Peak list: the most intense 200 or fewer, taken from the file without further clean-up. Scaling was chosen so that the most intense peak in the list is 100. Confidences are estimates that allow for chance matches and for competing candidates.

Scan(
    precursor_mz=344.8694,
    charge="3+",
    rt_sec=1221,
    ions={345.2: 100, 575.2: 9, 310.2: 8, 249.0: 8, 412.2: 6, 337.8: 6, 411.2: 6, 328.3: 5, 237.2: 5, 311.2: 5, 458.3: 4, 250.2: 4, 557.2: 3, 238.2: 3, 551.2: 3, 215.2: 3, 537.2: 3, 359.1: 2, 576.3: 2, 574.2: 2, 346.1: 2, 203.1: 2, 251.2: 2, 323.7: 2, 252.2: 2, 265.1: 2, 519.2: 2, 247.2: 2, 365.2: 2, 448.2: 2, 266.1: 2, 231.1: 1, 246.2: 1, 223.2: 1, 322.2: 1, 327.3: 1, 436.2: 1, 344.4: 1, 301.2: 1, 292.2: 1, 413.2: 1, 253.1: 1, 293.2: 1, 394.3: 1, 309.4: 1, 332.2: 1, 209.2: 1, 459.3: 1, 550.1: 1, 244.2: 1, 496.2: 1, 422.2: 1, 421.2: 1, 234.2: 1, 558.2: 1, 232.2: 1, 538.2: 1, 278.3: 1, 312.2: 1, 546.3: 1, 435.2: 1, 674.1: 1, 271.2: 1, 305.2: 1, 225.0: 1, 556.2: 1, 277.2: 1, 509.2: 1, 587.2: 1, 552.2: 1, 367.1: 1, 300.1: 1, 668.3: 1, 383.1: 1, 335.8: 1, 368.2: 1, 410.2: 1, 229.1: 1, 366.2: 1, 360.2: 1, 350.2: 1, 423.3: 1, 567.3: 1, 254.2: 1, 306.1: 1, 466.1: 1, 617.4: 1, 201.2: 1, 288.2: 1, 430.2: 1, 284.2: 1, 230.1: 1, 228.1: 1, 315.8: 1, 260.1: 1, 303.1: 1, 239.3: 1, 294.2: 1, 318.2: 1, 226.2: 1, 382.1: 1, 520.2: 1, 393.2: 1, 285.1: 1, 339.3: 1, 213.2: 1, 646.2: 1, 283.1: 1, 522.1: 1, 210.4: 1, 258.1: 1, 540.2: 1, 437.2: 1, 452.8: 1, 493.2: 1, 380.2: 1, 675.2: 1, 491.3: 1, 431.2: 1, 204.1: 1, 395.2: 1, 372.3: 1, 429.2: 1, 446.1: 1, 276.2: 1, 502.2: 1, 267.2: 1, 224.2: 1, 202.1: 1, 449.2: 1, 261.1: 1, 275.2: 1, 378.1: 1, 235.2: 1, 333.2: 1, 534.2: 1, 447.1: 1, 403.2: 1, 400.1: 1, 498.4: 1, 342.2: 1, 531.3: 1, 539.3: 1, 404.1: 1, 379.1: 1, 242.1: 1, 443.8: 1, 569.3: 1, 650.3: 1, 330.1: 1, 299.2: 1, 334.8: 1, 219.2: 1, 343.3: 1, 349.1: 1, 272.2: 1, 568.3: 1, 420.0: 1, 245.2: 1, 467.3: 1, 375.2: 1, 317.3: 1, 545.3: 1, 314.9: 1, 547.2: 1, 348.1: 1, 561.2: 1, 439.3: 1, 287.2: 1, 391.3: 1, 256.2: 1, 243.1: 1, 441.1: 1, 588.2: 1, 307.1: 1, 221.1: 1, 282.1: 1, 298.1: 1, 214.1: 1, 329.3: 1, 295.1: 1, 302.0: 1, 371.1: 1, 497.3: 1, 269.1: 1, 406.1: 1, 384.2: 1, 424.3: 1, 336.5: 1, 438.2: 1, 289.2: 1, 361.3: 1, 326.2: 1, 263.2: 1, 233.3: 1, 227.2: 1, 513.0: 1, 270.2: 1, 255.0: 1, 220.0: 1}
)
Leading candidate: HGGLTAHIVK (confident, 99%)
Modified residues: none; Formula: C46H77N15O12; Calculated mass: 1031.5876 Da; Error: -1.2 ppm; Intensity explained: 7%; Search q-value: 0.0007; From protein: Probable inactive metalloprotease YmfF (ymfF, O31764); Precursor neutral mass: 1031.586 Da; Order taken from the database: H1-L4, V9-K10
Explained peaks: [(246.2, "y2+"), (337.8, "b7++"), (359.1, "y3+"), (360.2, "y3+ iso1"), (365.2, "b4+"), (394.3, "b8++"), (466.1, "b5+"), (467.3, "b5+ iso1"), (496.2, "y4+"), (497.3, "y4+ iso1"), (537.2, "b6+"), (538.2, "b6+ iso1")]

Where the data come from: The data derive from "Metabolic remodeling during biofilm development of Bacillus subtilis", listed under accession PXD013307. organism=Bacillus subtilis subsp. subtilis NCIB 3610 = ATCC 6051 = DSM 10. Protein cleavage by trypsin. Fragmentation = HCD. Expect fragment mass errors of up to 0.5 m/z.